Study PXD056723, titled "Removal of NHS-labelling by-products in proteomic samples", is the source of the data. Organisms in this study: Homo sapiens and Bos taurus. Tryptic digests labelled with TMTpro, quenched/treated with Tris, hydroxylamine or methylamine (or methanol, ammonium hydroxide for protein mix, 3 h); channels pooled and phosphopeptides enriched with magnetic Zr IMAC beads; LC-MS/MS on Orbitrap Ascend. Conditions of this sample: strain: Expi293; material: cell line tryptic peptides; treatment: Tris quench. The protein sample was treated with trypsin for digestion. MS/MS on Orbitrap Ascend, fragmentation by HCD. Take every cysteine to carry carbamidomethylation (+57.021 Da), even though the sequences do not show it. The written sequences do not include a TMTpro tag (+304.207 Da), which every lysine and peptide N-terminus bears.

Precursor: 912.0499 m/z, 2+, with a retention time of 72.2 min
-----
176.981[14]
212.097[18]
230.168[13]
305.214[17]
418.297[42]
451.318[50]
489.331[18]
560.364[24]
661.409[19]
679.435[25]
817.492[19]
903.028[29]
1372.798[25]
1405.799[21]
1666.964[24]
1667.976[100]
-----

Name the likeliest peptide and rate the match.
{"IAATGVVLDLDK": 0.99}

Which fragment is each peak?
tag ion 305.214, b1 418.297, y1 451.318, b2 489.331, b3 560.364, b4 661.409, y3 679.435, b6 817.492, b11 1372.798, y11 1405.799

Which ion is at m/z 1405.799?
The identity of the m/z 1405.799 peak is y11: the last 11 residues (AATGVVLDLDK), charge 1+.

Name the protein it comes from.
Ribosome biogenesis protein BMS1 homolog (BMS1, Q14692, Homo sapiens), residues 1008 to 1019; the same sequence is also encoded elsewhere (other genes: 1).

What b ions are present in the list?
b1, b2, b3, b4, b6 and b11.